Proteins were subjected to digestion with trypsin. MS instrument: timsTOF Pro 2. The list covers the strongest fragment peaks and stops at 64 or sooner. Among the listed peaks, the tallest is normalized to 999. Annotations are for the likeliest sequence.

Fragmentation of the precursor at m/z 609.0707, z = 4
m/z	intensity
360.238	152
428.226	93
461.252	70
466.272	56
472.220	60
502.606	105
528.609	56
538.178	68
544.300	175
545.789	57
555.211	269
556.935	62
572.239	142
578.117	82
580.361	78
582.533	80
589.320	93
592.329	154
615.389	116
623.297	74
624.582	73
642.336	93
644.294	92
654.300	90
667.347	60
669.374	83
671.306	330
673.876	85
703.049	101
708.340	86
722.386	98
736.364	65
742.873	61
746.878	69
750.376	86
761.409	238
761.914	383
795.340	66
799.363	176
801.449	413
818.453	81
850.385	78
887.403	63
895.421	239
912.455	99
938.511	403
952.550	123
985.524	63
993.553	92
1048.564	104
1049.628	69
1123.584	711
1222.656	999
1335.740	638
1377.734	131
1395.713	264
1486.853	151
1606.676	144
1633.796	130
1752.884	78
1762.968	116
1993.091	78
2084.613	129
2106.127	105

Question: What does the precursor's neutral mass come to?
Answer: Evaluating 4 × (m/z − 1.00728) gives 2432.254 Da.

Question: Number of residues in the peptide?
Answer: Length: 23 residues.

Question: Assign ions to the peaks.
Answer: 1222.66 (y12), 1123.58 (y11), 1335.74 (y13), 801.45 (y8), 938.51 (y9), 761.91 (y14²⁺ M+1), 671.31 (b7), 555.21 (b6-NH3), 895.42 (b9-NH3), 761.41 (y14²⁺), 799.36 (b8), 572.24 (b6), 615.39 (y6), 1762.97 (y16), 1048.56 (y10-H2O), 912.46 (b9), 428.23 (internal QLW)

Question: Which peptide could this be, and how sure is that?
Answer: AGSNNQVQLWLVGQHGEAALGKR, probability 99%